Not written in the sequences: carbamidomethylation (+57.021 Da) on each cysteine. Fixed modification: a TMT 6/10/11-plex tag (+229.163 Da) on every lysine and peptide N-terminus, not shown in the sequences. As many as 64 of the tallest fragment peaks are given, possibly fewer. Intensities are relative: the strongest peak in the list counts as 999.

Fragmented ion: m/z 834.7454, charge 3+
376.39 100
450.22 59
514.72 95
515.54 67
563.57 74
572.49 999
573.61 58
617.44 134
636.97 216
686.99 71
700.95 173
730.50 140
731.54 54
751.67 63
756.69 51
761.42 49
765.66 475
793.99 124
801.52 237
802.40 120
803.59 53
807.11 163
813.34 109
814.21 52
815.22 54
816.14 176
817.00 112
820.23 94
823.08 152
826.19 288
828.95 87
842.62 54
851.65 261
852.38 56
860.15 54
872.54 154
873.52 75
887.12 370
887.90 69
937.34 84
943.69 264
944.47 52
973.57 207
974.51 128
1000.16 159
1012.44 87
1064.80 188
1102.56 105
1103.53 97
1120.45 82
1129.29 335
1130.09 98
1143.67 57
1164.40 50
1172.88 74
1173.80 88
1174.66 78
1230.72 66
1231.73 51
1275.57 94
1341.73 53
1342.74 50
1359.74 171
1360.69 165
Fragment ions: 617.44 y5, 730.50 y6, 801.52 y7, 872.54 y8, 973.57 y9, 1102.56 y10, 1230.72 y11, 1359.74 y12, 450.22 b5++, 1143.67 b7, 572.49 b7++, 636.97 b8++, 700.95 b9++, 765.66 b10++, 816.14 b11++, 851.65 b12++, 887.12 b13++, 943.69 b14++, 1000.16 b15++, 1064.80 b16++, 1129.29 b17++, 1341.73 y12-H2O, 807.11 b11-H2O++, 842.62 b12-H2O++, 828.95 prec-H2O+++, 731.54 y6 M+1, 873.52 y8 M+1, 974.51 y9 M+1, 1231.73 y11 M+1, 1360.69 y12 M+1
Candidate: RQQQEEDEQETAALLEEAR (confident, 99%)
Chemical formula: C99[13C]4H169N30[15N]O41 | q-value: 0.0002 | Measured neutral mass: 2501.214 Da

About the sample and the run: The sample analysed here came from Homo sapiens. enzyme=trypsin. Mass spectrometer Orbitrap Fusion Lumos, fragmentation CID. MS2 resolution: low (0.5 m/z tolerance).